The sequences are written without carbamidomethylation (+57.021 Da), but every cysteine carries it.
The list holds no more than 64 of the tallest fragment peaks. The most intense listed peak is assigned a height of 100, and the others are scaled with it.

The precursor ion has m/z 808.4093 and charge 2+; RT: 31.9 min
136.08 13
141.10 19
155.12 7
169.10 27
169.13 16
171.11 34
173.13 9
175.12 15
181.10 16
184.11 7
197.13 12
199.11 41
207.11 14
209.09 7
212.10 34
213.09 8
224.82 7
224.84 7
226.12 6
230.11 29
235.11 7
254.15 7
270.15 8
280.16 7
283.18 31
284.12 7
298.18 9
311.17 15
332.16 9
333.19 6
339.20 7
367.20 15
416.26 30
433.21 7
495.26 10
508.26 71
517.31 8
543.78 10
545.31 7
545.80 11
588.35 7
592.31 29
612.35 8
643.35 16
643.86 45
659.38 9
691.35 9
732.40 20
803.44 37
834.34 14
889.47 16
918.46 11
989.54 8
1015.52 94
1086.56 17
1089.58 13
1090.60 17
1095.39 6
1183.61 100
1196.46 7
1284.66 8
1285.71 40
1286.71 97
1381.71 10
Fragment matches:
136.08 → imm(Y)
175.12 → y1
207.11 → a2
235.11 → b2
270.15 → int APT
284.12 → int APD
332.16 → b3
367.20 → int APTP
433.21 → b4
508.26 → y11 2+
517.31 → y5
543.78 → y12 2+
588.35 → y6
592.31 → y13 2+
691.35 → y15 2+
732.40 → y8
803.44 → y9
918.46 → y10
1015.52 → y11
1086.56 → y12
1183.61 → y13
1284.66 → y14
1381.71 → y15
Top candidate: YAPTPAPDAGSAGATLR (99%)
Mass error: +2.4 ppm; Share of listed intensity explained: 42%; Cleavages seen: 11 of 16; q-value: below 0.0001; Neutral mass: 1614.804 Da; Order taken from the database: Y1-A2, G10-S11, G13-L16
Another precursor seems to contribute: AGTVPVTVTEKDGALR [z=2] - b3 230.11, y4 416.26, y6 659.38, y10 1089.58, y12 1285.71

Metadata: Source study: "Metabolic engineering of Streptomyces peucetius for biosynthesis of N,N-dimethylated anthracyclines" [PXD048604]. The origin of the sample is Streptomyces peucetius subsp. caesius. Enzyme used for proteolysis: trypsin. Instrument and fragmentation method: Q Exactive HF, HCD.